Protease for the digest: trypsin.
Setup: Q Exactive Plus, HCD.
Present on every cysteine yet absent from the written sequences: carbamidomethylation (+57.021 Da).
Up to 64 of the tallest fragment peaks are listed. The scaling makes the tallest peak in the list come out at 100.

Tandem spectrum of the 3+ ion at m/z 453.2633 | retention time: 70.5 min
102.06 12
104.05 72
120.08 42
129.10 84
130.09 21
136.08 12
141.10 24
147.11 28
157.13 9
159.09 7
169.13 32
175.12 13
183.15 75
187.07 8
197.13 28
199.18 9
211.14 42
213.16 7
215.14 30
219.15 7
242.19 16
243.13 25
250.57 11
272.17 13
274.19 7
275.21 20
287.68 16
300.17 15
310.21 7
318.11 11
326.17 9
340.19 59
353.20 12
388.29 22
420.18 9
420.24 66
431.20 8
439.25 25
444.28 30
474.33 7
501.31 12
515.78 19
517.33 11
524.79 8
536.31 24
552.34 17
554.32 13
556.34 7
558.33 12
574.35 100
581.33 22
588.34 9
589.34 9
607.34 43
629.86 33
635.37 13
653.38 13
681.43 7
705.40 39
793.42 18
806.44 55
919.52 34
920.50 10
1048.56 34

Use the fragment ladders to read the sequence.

The 3+ precursor ion, m/z 453.2633, has neutral mass 1356.768 Da.

From a start of water plus a proton (19.018), the y ions read from the C-terminal end:
y1 147.11: +128.09 = K
y2 275.21: +128.10 = K
y3 388.29: +113.08 = L/I
y4 517.33: +129.04 = E
y5 574.35: +57.02 = G
y6 705.40: +131.05 = M
y7 806.44: +101.04 = T
y8 919.52: +113.08 = L/I
y9 1048.56: +129.04 = E
MH+ - last y ion: 309.22 = a stretch that the mass alone does not identify

Starting from a proton (1.007), the b series reads from the N-terminus:
b2 197.13: +196.12 = a gap (could be P + V, in either order)
b3 310.21: +113.08 = L/I
b4 439.25: +129.04 = E
b5 552.34: +113.09 = L/I
b6 653.38: +101.04 = T

These singly charged ions give only part of the sequence: [196.12]LELTMGELKK. L stands for leucine or isoleucine, which have the same mass.

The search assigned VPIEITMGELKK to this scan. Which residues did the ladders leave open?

VP weighs 196.121, for the gap of 196.12.
Whole peptide: calculated 1356.769 Da, measured 1356.768.

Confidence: almost certain
Marked peaks: 147.11 (y1 +K), 275.21 (y2 +K), 388.29 (y3 +L), 517.33 (y4 +E), 574.35 (y5 +G), 287.68 (y5++), 705.40 (y6 +M), 353.20 (y6++), 806.44 (y7 +T), 919.52 (y8 +I), 1048.56 (y9 +E), 524.79 (y9++), 581.33 (y10++ +I), 629.86 (y11++ +P), 420.24 (y11+++), 197.13 (b2 +VP), 310.21 (b3 +I), 439.25 (b4 +E), 552.34 (b5 +I), 653.38 (b6 +T), 129.10 (y1-H2O), 130.09 (y1-NH3), 556.34 (y5-H2O), 515.78 (y9-H2O++), 635.37 (b6-H2O), 169.13 (a2), 183.15 (internal PI-CO), 187.07 (internal GE), 211.14 (internal PI), 215.14 (internal IT), 242.19 (internal LK), 243.13 (internal IE), 318.11 (internal MGE), 340.19 (internal PIE), 431.20 (internal MGEL), 102.06 (imm. E), 104.05 (imm. M)